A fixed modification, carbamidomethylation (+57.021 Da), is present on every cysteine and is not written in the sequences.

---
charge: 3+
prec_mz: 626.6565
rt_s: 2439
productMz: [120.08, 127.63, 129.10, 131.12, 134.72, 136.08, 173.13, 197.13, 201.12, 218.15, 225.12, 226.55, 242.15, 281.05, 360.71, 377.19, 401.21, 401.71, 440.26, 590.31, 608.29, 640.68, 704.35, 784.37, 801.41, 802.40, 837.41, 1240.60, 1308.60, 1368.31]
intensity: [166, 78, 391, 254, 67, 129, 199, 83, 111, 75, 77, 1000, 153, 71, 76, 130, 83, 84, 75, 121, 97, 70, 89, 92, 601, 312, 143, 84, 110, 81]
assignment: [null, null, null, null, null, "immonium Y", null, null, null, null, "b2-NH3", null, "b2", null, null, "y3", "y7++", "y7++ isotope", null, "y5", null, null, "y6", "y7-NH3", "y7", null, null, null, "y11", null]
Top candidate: LQSIKTQYDPNNVMAR 0.90
PTMs: none | Elemental formula: C80H132N24O26S | Theoretical neutral mass: 1876.9465 Da | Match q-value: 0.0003

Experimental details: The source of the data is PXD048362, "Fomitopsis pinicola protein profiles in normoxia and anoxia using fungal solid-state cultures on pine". Organism: Fomitopsis pinicola. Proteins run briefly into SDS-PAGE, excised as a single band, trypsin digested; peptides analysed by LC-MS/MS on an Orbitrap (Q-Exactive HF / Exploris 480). Peptides were produced with trypsin as the protease. Spectra from Orbitrap Exploris 480.